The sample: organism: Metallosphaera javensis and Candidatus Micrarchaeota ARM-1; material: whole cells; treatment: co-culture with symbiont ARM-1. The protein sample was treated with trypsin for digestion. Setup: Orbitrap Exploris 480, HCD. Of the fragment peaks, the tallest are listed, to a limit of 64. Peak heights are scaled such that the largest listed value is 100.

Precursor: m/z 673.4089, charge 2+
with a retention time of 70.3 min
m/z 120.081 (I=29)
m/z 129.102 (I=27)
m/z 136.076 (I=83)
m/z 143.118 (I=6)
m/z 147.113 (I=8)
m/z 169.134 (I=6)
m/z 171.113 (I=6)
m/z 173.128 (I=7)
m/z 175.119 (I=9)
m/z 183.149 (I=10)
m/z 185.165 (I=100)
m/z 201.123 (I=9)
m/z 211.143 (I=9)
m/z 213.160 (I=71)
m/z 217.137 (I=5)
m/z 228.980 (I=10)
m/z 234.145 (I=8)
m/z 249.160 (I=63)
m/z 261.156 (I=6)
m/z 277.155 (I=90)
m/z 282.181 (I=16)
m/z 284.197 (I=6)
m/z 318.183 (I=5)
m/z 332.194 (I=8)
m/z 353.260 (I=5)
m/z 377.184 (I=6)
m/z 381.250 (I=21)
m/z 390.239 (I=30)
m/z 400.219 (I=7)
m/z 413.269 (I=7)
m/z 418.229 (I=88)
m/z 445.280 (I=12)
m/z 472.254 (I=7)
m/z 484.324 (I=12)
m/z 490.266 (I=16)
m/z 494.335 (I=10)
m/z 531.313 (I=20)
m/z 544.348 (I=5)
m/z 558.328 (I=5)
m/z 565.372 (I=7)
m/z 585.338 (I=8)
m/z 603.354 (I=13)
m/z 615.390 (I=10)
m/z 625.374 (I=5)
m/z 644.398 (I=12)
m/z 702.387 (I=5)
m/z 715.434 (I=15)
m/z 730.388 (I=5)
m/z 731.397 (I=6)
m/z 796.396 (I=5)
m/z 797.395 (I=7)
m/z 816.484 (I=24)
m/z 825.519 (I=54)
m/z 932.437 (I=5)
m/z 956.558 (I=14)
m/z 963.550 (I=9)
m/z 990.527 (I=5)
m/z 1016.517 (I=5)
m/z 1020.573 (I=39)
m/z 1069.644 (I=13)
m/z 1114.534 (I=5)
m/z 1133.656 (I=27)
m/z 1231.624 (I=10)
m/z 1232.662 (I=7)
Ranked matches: {"IVIGFTALLPSSK": 0.99}
Modified residues: none | Molecular formula: C64H108N14O17 | Calculated monoisotopic mass: 1344.8017 Da | Explained intensity: 43% | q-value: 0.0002
Peaks accounted for: a2 = 185.165 | y4 = 418.229 | b2 = 213.160 | y10 = 1020.573 | imm(F) = 120.081 | y1-H2O = 129.102 | y11 = 1133.656 | y8 = 816.484 | y5 = 531.313 | y7 = 715.434 | y6 = 644.398 | y9 = 963.550 | y1 = 147.113 | y2 = 234.145 | y4-H2O = 400.219 | internal GFTA = 377.184 | y11-H2O 2+ = 558.328 | internal IGF = 318.183